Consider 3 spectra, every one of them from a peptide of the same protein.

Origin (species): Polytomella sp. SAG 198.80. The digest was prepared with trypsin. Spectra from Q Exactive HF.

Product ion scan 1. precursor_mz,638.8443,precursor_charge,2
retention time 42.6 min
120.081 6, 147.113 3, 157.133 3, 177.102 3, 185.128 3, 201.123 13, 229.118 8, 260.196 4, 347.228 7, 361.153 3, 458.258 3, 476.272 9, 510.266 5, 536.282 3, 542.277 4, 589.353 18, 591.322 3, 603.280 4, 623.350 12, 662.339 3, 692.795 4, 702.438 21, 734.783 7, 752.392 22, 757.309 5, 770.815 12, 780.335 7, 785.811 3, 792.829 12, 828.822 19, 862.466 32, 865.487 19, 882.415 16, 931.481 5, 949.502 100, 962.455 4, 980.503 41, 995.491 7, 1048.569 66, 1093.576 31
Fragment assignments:
147.113 y1 +K
260.196 y2 +I
347.228 y3 +S
476.272 y4 +E
589.353 y5 +L
702.438 y6 +L
862.466 y7 +C[+57.0215]
949.502 y8 +S
1048.569 y9 +V
229.118 b2 +EV
458.258 y4-H2O
201.123 a2
361.153 int SC[+57.0215]L
Leading candidate: EVVSC[+57.0215]LLESIK, probability 0.99
Further peaks fit a co-eluting peptide: LALDLEIATYR/2 at m/z 639.36, with b2 185.128, y4 510.266, y5 623.350, y6 752.392, y8 980.503

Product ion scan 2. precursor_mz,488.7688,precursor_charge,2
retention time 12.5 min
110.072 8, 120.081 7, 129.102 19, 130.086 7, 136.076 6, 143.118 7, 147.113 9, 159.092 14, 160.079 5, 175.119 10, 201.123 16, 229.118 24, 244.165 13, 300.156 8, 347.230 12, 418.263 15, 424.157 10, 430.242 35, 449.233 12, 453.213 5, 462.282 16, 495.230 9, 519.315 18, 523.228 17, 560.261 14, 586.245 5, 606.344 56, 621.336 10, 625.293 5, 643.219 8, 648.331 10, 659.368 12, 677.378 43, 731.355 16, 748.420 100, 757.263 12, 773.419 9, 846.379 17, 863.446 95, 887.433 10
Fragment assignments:
147.113 y1 +K
347.230 y3 +SL
418.263 y4 +A
519.315 y5 +T
606.344 y6 +S
677.378 y7 +A
748.420 y8 +A
863.446 y9 +D
229.118 b2 +LD
300.156 b3 +A
129.102 y1-H2O
130.086 y1-NH3
659.368 y7-H2O
201.123 a2
Leading candidate: LDAASTASLK, probability 0.99

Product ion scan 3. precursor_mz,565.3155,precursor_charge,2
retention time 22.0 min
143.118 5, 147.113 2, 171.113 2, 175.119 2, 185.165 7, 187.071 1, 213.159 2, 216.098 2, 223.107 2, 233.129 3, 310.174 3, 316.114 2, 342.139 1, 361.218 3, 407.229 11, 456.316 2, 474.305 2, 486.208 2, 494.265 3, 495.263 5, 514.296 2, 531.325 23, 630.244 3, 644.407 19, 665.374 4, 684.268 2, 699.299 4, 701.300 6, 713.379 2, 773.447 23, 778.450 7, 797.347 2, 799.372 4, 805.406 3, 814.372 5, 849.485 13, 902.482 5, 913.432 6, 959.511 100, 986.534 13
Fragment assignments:
175.119 y1 +R
361.218 y3 +SV
474.305 y4 +I
531.325 y5 +G
644.407 y6 +I
773.447 y7 +E
902.482 y8 +E
959.511 y9 +G
171.113 b2 +AV
514.296 y5-NH3
143.118 a2
187.071 int GE
316.114 int GEE
Leading candidate: AVGEEIGISVR, probability 0.99

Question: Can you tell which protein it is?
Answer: ATP citrate synthase (PPAR00522_LOCUS18302, A0A6U0YAY1, Polytomella parva).

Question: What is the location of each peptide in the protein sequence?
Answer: LDAASTASLK (269-278), EVVSCLLESIK (335-345), AVGEEIGISVR (410-420).

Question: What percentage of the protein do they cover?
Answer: 7% (32 of 443 residues).